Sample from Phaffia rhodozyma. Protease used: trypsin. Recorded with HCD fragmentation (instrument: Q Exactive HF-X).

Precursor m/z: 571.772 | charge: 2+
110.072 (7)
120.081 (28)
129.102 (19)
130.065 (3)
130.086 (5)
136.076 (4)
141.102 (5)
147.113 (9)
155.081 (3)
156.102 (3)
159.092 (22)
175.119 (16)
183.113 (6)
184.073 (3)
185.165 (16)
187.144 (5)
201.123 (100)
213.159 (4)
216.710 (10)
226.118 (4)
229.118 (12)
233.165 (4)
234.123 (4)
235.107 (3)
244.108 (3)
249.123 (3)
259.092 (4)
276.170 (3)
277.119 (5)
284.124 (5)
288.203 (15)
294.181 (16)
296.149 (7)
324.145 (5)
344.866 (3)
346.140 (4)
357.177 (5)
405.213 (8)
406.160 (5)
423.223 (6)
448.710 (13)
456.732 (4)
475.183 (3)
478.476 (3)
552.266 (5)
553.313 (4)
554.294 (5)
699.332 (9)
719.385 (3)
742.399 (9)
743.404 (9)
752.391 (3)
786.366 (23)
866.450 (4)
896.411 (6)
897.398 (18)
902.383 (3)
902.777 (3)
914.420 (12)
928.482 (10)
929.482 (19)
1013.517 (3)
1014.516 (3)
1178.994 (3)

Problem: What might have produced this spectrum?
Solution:
- DIQSFEEFK, 99%

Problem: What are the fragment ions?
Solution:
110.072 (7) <unknown>
120.081 (28) <imm F>
129.102 (19) <y1-H2O>
130.065 (3) <unknown>
130.086 (5) <y1-NH3>
136.076 (4) <unknown>
141.102 (5) <unknown>
147.113 (9) <y1>
155.081 (3) <unknown>
156.102 (3) <unknown>
159.092 (22) <unknown>
175.119 (16) <unknown>
183.113 (6) <unknown>
184.073 (3) <unknown>
185.165 (16) <unknown>
187.144 (5) <unknown>
201.123 (100) <a2>
213.159 (4) <unknown>
216.710 (10) <unknown>
226.118 (4) <unknown>
229.118 (12) <b2>
233.165 (4) <unknown>
234.123 (4) <unknown>
235.107 (3) <internal SF>
244.108 (3) <unknown>
249.123 (3) <internal FE-CO>
259.092 (4) <internal EE>
276.170 (3) <y2-H2O>
277.119 (5) <internal FE>
284.124 (5) <unknown>
288.203 (15) <unknown>
294.181 (16) <y2>
296.149 (7) <unknown>
324.145 (5) <unknown>
344.866 (3) <unknown>
346.140 (4) <unknown>
357.177 (5) <b3>
405.213 (8) <y3-H2O>
406.160 (5) <internal FEE>
423.223 (6) <y3>
448.710 (13) <y7-H2O^2>
456.732 (4) <unknown>
475.183 (3) <unknown>
478.476 (3) <unknown>
552.266 (5) <y4>
553.313 (4) <unknown>
554.294 (5) <unknown>
699.332 (9) <y5>
719.385 (3) <unknown>
742.399 (9) <unknown>
743.404 (9) <unknown>
752.391 (3) <unknown>
786.366 (23) <y6>
866.450 (4) <unknown>
896.411 (6) <y7-H2O>
897.398 (18) <y7-NH3>
902.383 (3) <unknown>
902.777 (3) <unknown>
914.420 (12) <y7>
928.482 (10) <unknown>
929.482 (19) <unknown>
1013.517 (3) <unknown>
1014.516 (3) <unknown>
1178.994 (3) <unknown>

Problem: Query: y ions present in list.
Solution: y1, y2, y3, y4, y5, y6 and y7.

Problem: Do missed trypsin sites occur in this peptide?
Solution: No missed sites.

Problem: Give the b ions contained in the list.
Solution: b2 and b3.